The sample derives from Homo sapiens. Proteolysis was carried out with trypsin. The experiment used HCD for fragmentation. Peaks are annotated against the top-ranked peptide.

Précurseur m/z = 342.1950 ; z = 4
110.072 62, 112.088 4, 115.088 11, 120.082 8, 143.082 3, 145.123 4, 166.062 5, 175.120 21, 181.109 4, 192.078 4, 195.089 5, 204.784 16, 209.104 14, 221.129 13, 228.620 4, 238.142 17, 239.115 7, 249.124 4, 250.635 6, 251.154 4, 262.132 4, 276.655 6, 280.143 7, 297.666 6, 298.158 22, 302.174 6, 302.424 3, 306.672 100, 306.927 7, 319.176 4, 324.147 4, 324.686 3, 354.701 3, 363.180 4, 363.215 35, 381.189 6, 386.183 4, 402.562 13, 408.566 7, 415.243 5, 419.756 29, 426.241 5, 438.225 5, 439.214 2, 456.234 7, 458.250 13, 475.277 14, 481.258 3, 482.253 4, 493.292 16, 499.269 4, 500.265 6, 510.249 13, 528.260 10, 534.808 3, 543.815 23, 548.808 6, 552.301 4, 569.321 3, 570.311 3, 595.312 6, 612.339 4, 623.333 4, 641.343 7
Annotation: y1 +R (175.120), y4 +GSR (475.277), y4 2+ (238.142), y5 +H (612.339), y5 2+ (306.672), y5 3+ (204.784), y6 2+ +I (363.215), y7 2+ +L (419.756), y8 2+ +F (493.292), y9 2+ +T (543.815), y10 3+ +H (408.566), b2 +AA (143.082), b3 +H (280.143), b4 +T (381.189), b5 +F (528.260), b6 +L (641.343), y4-NH3 (458.250), y5-NH3 (595.312), y5-H2O 2+ (297.666), y5-NH3 2+ (298.158), y6-NH3 2+ (354.701), y9-H2O 2+ (534.808), b3-H2O (262.132), b4-H2O (363.180), b5-H2O (510.249), b6-H2O (623.333), a2 (115.088), a5 (500.265), int(AH-CO) (181.109), int(HG) (195.089), int(AH) (209.104), int(TF-CO) (221.129), int(HT) (239.115), int(TF) (249.124), int(IH) (251.154), int(HTF) (386.183), int(HGSR) (438.225), int(HTFL) (499.269), immonium H (110.072), immonium R-NH3 (112.088), immonium F (120.082)
Proposed peptide: AAHTFLIHGSRR - confident
Modifications: none | Monoisotopic mass: 1364.7426 Da | Explained intensity: 83%